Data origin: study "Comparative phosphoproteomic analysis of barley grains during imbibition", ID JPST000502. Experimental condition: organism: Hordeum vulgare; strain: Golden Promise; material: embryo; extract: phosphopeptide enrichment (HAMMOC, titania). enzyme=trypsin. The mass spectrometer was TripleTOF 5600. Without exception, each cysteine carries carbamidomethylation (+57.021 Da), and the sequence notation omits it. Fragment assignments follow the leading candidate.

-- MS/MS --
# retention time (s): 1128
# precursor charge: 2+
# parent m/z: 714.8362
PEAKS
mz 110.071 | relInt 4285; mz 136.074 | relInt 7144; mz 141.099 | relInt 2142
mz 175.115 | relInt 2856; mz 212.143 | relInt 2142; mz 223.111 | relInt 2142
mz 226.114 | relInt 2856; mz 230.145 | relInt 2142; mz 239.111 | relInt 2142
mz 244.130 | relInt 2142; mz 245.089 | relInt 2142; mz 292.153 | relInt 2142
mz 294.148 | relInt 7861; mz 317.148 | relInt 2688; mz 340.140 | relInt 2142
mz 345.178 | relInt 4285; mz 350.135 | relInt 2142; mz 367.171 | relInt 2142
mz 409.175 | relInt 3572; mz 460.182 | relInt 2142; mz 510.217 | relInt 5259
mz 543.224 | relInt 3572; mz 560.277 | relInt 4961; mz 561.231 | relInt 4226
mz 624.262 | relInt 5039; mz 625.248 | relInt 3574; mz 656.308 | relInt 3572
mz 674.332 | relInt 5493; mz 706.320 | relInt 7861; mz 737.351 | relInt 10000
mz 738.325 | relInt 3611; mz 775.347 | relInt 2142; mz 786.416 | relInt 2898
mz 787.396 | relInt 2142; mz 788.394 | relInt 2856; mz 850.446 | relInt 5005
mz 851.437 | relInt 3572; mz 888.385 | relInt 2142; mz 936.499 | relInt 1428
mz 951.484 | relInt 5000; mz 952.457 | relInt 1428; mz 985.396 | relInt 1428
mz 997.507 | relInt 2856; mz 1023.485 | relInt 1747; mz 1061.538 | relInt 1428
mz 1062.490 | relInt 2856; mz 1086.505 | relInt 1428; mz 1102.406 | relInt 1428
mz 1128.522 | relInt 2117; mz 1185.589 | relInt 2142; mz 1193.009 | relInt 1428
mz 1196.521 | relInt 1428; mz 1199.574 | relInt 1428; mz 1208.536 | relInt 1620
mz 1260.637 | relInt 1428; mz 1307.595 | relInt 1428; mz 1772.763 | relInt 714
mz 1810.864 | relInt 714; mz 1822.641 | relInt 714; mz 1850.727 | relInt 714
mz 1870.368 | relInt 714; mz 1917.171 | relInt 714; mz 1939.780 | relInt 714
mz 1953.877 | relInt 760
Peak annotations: 294.148: y2 +M(ox)K; 409.175: y3 +D; 510.217: y4 +T; 624.262: y5 +N; 737.351: y6 +L; 850.446: y7 +L; 951.484: y8 +T; 350.135: b3 +EGY; 345.178: y3-64; 1061.538: y9-18; 460.182: b4-18; 561.231: b5-18; 787.396: b7-18; 706.320: precursor-17(2+); 136.074: imm(Y)
Peptide call: EGYQTLLNTDM(ox)K
P(correct): 99%
Mods: oxidation on M11
Elemental formula: C60H97N15O23S
Calculated monoisotopic mass: 1427.6602 Da
Precursor mass error: -1.7 ppm
Backbone bonds with an ion: 8 of 11
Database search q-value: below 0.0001
Order not shown by the fragments: E1-Y3, M11-K12